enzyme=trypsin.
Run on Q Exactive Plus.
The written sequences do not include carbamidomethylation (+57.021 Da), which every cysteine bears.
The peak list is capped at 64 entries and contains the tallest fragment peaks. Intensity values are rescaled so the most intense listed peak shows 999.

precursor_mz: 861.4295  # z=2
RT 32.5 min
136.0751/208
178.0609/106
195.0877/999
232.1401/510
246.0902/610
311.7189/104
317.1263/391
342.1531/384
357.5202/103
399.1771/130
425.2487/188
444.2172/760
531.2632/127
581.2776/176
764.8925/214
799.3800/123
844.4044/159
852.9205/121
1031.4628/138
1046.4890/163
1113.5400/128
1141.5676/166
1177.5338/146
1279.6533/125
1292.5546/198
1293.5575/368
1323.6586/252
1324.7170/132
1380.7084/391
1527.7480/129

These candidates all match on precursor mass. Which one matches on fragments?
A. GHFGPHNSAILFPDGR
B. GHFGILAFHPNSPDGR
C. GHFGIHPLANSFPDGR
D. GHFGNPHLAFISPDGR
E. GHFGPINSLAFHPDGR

E fits best.

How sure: 0.99
Assignments: b_2 = 195.0877 | y_2 = 232.1401 | b_3 = 342.1531 | b_4 = 399.1771 | y_4 = 444.2172 | y_5 = 581.2776 | y_7 = 799.3800 | prec-NH3++ = 852.9205 | y_10 = 1113.5400 | b_11 = 1141.5676 | y_12 = 1323.6586 | y_13 = 1380.7084 | y_14 = 1527.7480